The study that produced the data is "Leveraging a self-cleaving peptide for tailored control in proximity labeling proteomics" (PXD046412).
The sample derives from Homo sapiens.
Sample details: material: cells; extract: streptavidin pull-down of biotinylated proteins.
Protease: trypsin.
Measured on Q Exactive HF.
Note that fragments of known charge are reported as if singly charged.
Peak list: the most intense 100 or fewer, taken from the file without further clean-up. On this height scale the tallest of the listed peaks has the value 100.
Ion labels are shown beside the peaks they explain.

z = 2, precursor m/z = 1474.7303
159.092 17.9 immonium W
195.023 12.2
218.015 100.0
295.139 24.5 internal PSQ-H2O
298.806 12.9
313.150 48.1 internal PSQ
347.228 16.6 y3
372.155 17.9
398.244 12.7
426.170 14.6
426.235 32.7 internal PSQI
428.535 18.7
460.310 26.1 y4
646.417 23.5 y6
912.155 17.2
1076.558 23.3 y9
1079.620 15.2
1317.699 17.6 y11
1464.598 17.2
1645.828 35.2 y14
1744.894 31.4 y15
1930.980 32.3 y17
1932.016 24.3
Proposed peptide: ASSTDMPSQISVVNVDQLWEDSVLTVK (confidence 0.90)
Modifications: none
Chemical formula: C127H206N32O46S
Monoisotopic mass: 2947.4485 Da
Matched intensity: 56%
Backbone bonds with an ion: 8 of 26
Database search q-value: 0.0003
Organism: Homo sapiens
Observed mass: 2947.446 Da